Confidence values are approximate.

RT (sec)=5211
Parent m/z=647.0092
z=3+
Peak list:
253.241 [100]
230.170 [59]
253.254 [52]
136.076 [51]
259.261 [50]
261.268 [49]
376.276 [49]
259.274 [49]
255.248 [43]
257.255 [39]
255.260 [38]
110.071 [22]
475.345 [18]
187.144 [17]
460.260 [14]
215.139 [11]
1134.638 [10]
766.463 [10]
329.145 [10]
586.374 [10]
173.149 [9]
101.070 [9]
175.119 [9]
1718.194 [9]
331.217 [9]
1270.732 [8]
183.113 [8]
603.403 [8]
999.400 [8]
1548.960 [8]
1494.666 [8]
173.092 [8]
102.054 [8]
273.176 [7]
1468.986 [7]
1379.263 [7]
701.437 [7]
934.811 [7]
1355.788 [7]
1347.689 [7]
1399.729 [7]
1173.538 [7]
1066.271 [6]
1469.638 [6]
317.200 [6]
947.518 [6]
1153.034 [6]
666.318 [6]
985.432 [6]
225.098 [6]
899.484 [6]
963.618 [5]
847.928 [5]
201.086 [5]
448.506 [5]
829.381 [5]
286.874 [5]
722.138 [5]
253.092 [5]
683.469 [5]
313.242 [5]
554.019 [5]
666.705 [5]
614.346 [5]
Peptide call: AEQISHYSSAVYQVK[+229.1629] [very high]
Modified residues: a TMT 6/10/11-plex tag on K15
Chemical formula: C84[13C]4H136N21[15N]O27
Calculated monoisotopic mass: 1938.0050 Da
Precursor mass error: +0.4 ppm
Matched intensity: 29%
Cleavages seen: 8 of 14
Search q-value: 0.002
Precursor neutral mass: 1938.006 Da
Residues whose order the peaks leave open: A1-E2, I4-H6, S8-V11
Fragment annotation:
101.070 → imm(Q)
102.054 → imm(E)
110.071 → imm(H)
136.076 → imm(Y)
173.092 → a2
201.086 → b2
230.170 → cleaved tag
329.145 → b3
376.276 → y1
475.345 → y2
586.374 → y3-17
603.403 → y3
666.318 → b6
766.463 → y4
829.381 → b7
985.432 → b9-18
1173.538 → b11

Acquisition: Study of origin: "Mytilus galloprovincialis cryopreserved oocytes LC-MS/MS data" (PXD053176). The analysed material came from Mytilus galloprovincialis. Sample details: material: oocytes; multiplexed conditions: seawater control, DMSO 1.5 M, ethylene glycol 1.5 M, each cryoprotectant with flash freezing or monitored slow freezing; fraction: 3. Cleaved with trypsin. Source instrument: LTQ Orbitrap Elite.